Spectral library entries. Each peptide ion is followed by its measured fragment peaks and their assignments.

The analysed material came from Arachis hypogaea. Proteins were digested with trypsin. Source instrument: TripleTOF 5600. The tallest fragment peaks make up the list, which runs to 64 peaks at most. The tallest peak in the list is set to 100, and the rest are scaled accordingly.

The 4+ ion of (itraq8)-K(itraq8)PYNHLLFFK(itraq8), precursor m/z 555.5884
106.065|16
110.071|100 imm(H)
129.102|9
136.074|20 imm(Y)
138.036|26
139.086|8
140.051|12
141.091|13
141.103|12
143.100|38
145.102|28
147.109|16
159.103|10
161.110|11
163.107|10
175.120|11
183.149|16
201.181|67
203.183|25
205.192|16
219.191|38
221.193|15
233.129|16
261.124|10
305.206|13
305.209|30 intact tag
305.221|10
323.223|15
375.166|12 internal PYN
376.246|11
404.277|12
418.289|16
451.315|96 y1
452.336|8
473.296|9
519.327|13
532.359|10
533.315|16
552.361|12
561.336|9
588.338|9
598.377|14 y2
598.403|14
610.866|14
661.360|8
737.504|86 b1
745.427|8
745.449|29 y3
745.474|8
746.465|13
807.479|10
855.430|14
858.537|12 y4
858.571|18
859.520|12
893.487|9
997.610|12 b3
1111.659|96 b4
1112.689|21
1220.713|14
1248.690|18
1248.729|31 b5
1248.735|18
1361.814|14 b6
Probability: 99%

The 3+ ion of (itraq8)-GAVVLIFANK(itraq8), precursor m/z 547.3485
110.071|10
136.073|15
141.099|7
143.103|12
145.102|16
147.109|12
159.099|13
161.111|7
175.117|6
186.122|5
187.096|5
191.117|5
201.180|33
201.195|5
203.183|11
205.193|6
215.126|5
219.194|18
221.193|7
233.169|6
243.114|22
243.125|6
271.114|12
305.211|11 intact tag
316.205|6
326.177|6
342.152|9
362.217|6
362.230|13 b1
362.250|9
374.234|7
392.233|5 y4²⁺
405.273|10 a2
418.298|12
419.256|7
433.268|49 b2
433.297|12
451.315|40 y1
457.192|6
504.338|18 a3
531.364|5
531.402|5
532.339|100 b3
533.316|5
538.359|11
565.348|17
565.370|7 y2
565.386|7
603.419|5
630.406|5
631.375|6
631.412|72 b4
632.396|16
636.399|16 y3
644.471|6
744.459|8
744.487|32 b5
744.508|20
783.479|11 y4
786.393|5
857.566|7 b6
896.523|5
953.571|6
1081.626|10
Probability: 99%

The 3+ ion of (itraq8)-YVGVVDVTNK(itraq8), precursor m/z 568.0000
110.070|6
129.100|7
136.076|9 imm(Y)
141.094|7
143.101|15
145.098|7
145.110|5
147.109|9
157.096|4 internal VG
163.110|5
187.107|14 internal VD-CO
201.125|5 internal VT
201.181|32
203.182|7
215.101|15 internal VD
219.192|25
221.193|7
305.210|16
314.168|4
330.150|6
362.217|6
388.250|4
404.274|5
406.252|5
433.264|6
433.277|5
440.264|4
440.284|14 a1
451.319|51 y1
452.313|4
461.296|4
467.273|5
468.275|55 b1
469.264|4
539.354|5 a2
548.332|8 y2-NH3
565.335|6
565.362|34 y2
576.330|4
592.334|7
592.355|5
623.355|6
624.364|100 b3
649.382|6 y3-NH3
666.390|18
666.415|29 y3
666.444|4
693.443|4
695.423|7
695.445|9 a4
705.424|6 b4-H2O
723.432|62 b4
765.461|4
765.481|5 y4
771.469|4
822.480|5
822.503|6 b5
822.524|6
880.472|4
880.505|10 y5
937.503|16
937.534|41 b6
937.565|16
1036.576|4
Probability: 99%